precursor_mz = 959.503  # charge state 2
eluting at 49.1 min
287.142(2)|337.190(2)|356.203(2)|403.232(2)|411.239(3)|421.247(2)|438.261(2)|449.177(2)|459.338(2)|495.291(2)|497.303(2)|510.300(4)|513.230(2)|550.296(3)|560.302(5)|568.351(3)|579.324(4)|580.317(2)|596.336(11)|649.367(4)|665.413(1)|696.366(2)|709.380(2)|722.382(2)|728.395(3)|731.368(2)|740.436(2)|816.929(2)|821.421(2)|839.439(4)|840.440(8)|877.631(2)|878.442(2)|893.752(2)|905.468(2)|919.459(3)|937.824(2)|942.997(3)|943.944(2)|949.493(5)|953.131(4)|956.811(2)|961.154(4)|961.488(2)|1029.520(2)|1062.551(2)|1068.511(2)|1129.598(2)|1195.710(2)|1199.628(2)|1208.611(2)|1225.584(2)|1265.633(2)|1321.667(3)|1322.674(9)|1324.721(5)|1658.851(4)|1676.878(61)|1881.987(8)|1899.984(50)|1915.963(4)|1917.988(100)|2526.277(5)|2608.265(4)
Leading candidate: QLPVGTPYIANDVFLDR - 0.99
PTMs: none; Elemental formula: C88H136N22O26; Share of listed intensity explained: 29%; Bonds covered: 8 of 16; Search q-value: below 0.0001; Protein match: DNA mismatch repair protein MutS (mutS, A5FJ63); Location: 594-610; Organism: Flavobacterium johnsoniae
Ions assigned:
| m/z | ion |
|---|---|
| 403.23 | y3 |
| 421.25 | b4-NH3 |
| 495.29 | b5 |
| 550.30 | y4 |
| 579.32 | b6-NH3 |
| 596.34 | b6 |
| 649.37 | y5 |
| 839.44 | b8-NH3 |
| 878.44 | y7 |
| 1062.55 | y9 |
| 1208.61 | y10-NH3 |
| 1322.67 | y11 |
| 1658.85 | y15-H2O |
| 1676.88 | y15 |

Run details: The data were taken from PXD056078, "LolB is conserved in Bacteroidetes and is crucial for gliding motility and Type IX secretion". Derived from Flavobacterium johnsoniae. Protease used: trypsin. The mass spectrometer was timsTOF Pro.